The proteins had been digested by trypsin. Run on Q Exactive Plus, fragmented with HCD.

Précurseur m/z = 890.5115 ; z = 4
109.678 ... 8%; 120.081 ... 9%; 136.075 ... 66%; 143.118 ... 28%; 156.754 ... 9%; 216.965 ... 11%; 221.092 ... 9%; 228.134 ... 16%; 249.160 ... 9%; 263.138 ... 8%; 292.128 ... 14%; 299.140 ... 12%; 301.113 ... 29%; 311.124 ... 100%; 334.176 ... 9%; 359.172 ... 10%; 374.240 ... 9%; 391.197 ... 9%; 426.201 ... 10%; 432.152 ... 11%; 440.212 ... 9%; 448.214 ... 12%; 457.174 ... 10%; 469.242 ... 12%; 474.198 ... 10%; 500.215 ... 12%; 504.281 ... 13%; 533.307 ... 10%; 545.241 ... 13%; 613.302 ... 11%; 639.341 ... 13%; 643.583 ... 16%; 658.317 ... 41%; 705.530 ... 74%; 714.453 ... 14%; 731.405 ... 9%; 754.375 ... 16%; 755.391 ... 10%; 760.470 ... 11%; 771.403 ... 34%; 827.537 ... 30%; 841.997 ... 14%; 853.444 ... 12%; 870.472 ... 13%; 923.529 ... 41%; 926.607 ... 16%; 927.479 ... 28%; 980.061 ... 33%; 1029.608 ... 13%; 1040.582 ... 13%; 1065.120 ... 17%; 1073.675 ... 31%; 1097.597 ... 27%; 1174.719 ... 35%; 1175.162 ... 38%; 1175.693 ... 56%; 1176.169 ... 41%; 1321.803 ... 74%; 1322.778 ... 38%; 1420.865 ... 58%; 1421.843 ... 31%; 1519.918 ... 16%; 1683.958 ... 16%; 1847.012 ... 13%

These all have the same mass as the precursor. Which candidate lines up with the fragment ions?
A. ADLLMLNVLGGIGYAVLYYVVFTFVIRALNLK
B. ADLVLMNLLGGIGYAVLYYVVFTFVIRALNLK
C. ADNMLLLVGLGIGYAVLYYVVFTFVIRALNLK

Candidate C: ADNMLLLVGLGIGYAVLYYVVFTFVIRALNLK. Count of matched b and y ions: 20 for A, 19 for B and 25 for C.

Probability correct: 99%
Ion assignments: 120.081 is imm(F), 136.075 is imm(Y), 221.092 is internal GY, 228.134 is internal LN, 263.138 is internal YV, 292.128 is internal GYA, 301.113 is b3, 334.176 is internal IGY, 359.172 is internal NML, 374.240 is y3, 391.197 is internal GIGY, 426.201 is internal YYV, 432.152 is b4, 440.212 is internal LYY, 474.198 is internal DNML, 545.241 is b5, 658.317 is b6, 714.453 is y6, 754.375 is b7-NH3, 760.470 is y13++, 771.403 is b7, 827.537 is y7, 841.997 is y14++, 853.444 is b8-NH3, 870.472 is b8, 923.529 is y15++, 926.607 is y8, 927.479 is b9, 980.061 is y16++, 1029.608 is y17++, 1040.582 is b10, 1065.120 is y18++, 1073.675 is y9, 1097.597 is b11, 1174.719 is y10, 1175.162 is y20++, 1321.803 is y11, 1420.865 is y12, 1519.918 is y13